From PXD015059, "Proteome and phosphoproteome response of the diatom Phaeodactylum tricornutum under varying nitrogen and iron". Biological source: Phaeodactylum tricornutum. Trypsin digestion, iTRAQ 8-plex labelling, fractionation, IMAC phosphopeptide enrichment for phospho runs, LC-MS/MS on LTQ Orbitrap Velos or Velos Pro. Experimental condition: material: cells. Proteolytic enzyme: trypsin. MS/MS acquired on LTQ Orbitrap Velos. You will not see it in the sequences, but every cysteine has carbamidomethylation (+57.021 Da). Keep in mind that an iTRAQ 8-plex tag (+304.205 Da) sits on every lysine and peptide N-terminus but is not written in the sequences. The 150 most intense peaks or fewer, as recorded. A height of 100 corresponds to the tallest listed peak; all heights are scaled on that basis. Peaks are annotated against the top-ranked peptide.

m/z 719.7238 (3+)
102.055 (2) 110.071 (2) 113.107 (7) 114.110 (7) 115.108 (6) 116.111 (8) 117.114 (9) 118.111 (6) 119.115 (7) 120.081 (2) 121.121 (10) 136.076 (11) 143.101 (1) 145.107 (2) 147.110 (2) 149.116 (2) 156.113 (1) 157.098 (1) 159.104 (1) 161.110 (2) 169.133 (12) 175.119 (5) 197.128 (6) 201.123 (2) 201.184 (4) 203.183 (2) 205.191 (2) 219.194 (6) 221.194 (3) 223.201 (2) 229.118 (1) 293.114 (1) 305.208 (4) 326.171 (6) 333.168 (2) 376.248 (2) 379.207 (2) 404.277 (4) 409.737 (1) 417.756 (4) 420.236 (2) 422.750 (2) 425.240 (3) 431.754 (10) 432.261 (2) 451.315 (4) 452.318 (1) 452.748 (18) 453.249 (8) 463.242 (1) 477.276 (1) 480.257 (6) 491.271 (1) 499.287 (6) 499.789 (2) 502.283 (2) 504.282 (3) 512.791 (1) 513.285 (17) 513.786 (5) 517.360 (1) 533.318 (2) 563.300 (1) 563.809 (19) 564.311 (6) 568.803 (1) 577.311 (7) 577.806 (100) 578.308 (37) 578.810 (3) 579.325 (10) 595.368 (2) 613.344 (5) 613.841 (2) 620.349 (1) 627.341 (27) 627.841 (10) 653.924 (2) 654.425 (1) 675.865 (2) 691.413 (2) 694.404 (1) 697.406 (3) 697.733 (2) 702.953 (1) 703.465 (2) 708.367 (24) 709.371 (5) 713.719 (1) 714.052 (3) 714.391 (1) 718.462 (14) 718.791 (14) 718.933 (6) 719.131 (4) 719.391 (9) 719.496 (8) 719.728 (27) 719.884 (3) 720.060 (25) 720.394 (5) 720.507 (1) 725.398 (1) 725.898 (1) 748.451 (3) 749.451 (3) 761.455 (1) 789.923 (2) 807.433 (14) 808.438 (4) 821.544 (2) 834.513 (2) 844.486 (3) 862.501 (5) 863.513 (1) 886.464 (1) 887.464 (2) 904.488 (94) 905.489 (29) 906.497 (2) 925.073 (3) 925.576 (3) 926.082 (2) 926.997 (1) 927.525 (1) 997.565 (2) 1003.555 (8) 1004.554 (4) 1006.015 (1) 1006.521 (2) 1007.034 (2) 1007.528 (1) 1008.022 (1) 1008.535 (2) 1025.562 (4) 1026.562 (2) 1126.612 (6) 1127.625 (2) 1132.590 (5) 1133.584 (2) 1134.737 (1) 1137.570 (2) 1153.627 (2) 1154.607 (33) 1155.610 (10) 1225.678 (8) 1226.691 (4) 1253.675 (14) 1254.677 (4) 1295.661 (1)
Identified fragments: 175.119 -> y1+ +R, 379.207 -> y3+ +GF, 480.257 -> y4+ +T, 579.325 -> y5+ +V, 708.367 -> y6+ +E, 807.433 -> y7+ +V, 904.488 -> y8+ +P, 452.748 -> y8++, 1003.555 -> y9+ +V, 502.283 -> y9++, 1132.590 -> y10+ +Q(deam), 1295.661 -> y11+ +Y, 761.455 -> b5+, 862.501 -> b6+ +T, 431.754 -> b6++, 1025.562 -> b7+ +Y, 513.285 -> b7++, 1154.607 -> b8+ +Q(deam), 577.806 -> b8++, 1253.675 -> b9+ +V, 627.341 -> b9++, 675.865 -> b10++ +P, 725.398 -> b11++ +V, 789.923 -> b12++ +E, 886.464 -> y8-H2O+, 887.464 -> y8-NH3+, 844.486 -> b6-H2O+, 422.750 -> b6-H2O++, 1008.535 -> b7-NH3+, 504.282 -> b7-H2O++, 1137.570 -> b8-NH3+, 568.803 -> b8-H2O++, 834.513 -> a6+, 997.565 -> a7+, 1126.612 -> a8+, 1225.678 -> a9+, 713.719 -> parent-H2O+++, 714.052 -> parent-NH3+++, 719.728 -> parent+++, 157.098 -> int(VG), 169.133 -> int(VP-CO), 197.128 -> int(VP), 201.123 -> int(VT), 229.118 -> int(Q(deam)V), 293.114 -> int(YQ(deam)), 326.171 -> int(Q(deam)VP), 425.240 -> int(Q(deam)VPV), 102.055 -> imm E, 136.076 -> imm Y, 113.107 -> reporter ion, 114.110 -> reporter ion, 115.108 -> reporter ion, 116.111 -> reporter ion, 117.114 -> reporter ion, 118.111 -> reporter ion, 119.115 -> reporter ion, 121.121 -> reporter ion, 453.249 -> y8++ M+1, 513.786 -> b7++ M+1, 578.308 -> b8++ M+1, 578.810 -> b8++ M+2, 627.841 -> b9++ M+1, 709.371 -> y6+ M+1, 714.391 -> parent-NH3+++ M+1, 720.060 -> parent+++ M+1, 720.394 -> parent+++ M+2, 725.898 -> b11++ M+1, 808.438 -> y7+ M+1, 905.489 -> y8+ M+1, 906.497 -> y8+ M+2, 1004.554 -> y9+ M+1, 1026.562 -> b7+ M+1, 1127.625 -> a8+ M+1, 1133.584 -> y10+ M+1, 1155.610 -> b8+ M+1, 1226.691 -> a9+ M+1, 1254.677 -> b9+ M+1
Ranked matches:
1. RVGGSTYQ(deam)VPVEVTGFR - 99%
Precursor error: -1.7 ppm | Cleavages seen: 11 of 16 | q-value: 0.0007 | Species: Phaeodactylum tricornutum | Measured neutral mass: 2156.150 Da